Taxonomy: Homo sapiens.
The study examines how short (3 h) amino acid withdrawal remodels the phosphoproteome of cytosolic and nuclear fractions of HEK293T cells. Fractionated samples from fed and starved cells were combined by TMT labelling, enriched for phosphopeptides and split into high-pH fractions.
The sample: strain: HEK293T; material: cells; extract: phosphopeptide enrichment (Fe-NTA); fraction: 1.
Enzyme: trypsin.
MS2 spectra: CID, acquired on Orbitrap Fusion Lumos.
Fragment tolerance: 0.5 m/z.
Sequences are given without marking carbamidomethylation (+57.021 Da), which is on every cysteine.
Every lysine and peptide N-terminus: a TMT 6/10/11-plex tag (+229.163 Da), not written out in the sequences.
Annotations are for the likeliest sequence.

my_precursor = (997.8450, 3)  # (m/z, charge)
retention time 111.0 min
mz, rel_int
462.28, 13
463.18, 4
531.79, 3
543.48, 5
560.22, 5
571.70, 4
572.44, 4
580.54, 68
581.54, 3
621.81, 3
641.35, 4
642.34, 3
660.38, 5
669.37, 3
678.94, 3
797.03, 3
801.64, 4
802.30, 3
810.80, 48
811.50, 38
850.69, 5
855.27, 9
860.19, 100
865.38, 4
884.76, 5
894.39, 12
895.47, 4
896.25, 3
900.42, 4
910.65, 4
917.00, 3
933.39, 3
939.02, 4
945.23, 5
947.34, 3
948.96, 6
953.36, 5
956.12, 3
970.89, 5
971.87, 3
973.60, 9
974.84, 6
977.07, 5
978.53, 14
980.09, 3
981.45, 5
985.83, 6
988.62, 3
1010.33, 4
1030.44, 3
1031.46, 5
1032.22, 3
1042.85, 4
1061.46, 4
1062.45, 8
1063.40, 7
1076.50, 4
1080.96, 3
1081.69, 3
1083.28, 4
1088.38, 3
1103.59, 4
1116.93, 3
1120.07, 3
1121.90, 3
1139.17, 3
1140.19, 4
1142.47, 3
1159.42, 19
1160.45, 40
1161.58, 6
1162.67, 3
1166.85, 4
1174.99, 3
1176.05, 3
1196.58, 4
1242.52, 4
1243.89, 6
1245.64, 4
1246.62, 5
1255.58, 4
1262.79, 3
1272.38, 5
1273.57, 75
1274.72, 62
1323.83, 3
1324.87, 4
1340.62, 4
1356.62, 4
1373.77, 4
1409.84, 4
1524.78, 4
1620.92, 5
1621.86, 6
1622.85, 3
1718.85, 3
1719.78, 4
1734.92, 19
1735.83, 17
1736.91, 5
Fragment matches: 660.38 -> y6 | 894.39 -> y8 +PH | 1062.45 -> y10 +PA | 1159.42 -> y11 +P | 1340.62 -> y12 +T(ph) | 1524.78 -> y14 +AL | 1621.86 -> y15 +P | 811.50 -> y15 2+ | 1718.85 -> y16 +P | 860.19 -> y16 2+ | 669.37 -> b3 +YFE | 855.27 -> b5 +GE | 1160.45 -> b8 +FTG | 1273.57 -> b9 +L | 621.81 -> y12-H3PO4 2+ | 1734.92 -> b14-H3PO4 | 580.54 -> y11 2+ or b8 2+ | 895.47 -> y8 M+1 | 1161.58 -> b8 M+1 | 1274.72 -> b9 M+1 | 1622.85 -> y15 M+1 | 1719.78 -> y16 M+1 | 1735.83 -> b14-H3PO4 M+1
Call: YFEGEFTGLPPALT(ph)PPAPHSLLTAR
Confidence: secure, 99%
PTMs: phosphorylation on T14; Molecular formula: C134[13C]4H209N31[15N]O40P; Calculated monoisotopic mass: 2990.5146 Da; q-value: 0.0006; Protein: Serine/threonine-protein kinase N3 (PKN3, Q6P5Z2); Organism: Homo sapiens; Stretches of unproven order: Y1-E3, G4-E5, F6-G8, A12-L13, P16-A17, P18-H19, S20-R25